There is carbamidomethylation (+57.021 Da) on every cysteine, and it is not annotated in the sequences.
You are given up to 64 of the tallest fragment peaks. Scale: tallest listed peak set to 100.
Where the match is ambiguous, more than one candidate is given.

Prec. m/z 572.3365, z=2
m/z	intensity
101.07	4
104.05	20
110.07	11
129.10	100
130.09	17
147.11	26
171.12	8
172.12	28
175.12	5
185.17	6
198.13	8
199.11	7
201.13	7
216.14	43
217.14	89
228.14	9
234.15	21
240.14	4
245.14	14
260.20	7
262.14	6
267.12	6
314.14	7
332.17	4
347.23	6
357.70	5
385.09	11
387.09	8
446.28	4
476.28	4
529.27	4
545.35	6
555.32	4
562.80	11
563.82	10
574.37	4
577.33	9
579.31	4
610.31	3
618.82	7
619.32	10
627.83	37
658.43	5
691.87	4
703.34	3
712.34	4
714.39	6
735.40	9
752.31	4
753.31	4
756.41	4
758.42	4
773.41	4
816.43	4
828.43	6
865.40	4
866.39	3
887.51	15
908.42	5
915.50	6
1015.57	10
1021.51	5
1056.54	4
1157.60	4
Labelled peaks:
| m/z | ion |
|---|---|
| 175.12 | y1 +R |
| 446.28 | y4 +TGL |
| 545.35 | y5 +V |
| 658.43 | y6 +I |
| 887.51 | y8 +ND |
| 1015.57 | y9 +Q |
| 240.14 | b2-17 |
| 476.28 | b9-18(2+) |
| 563.82 | precursor-17(2+) |
| 101.07 | Imm-Q |
Peptide matches:
1) KQNDIVTGLR (fairly confident)
Formula: C48H86N16O16; Monoisotopic mass: 1142.6408 Da; Error: +15.4 ppm; Explained intensity: 9%; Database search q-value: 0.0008; From protein: UPF0122 protein BTBSAS_80082 (ylxM, A0A1D2K7J0); Observed mass: 1142.658 Da
Probably mixed in: MISKPTDLNHTEISK (3+), giving y1 147.11, y2 234.15, b2 245.14, b3 332.17, y3 347.23, y5 577.33, y6 714.39, y7 828.43, y9 1056.54, y10 1157.60

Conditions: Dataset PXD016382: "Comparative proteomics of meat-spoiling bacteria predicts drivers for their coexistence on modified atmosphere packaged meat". Conditions of this sample: material: bacterial cells; medium: meat simulation medium; time: exponential growth phase. Protein cleavage by trypsin. Spectra from Q Exactive HF-X, fragmentation method HCD.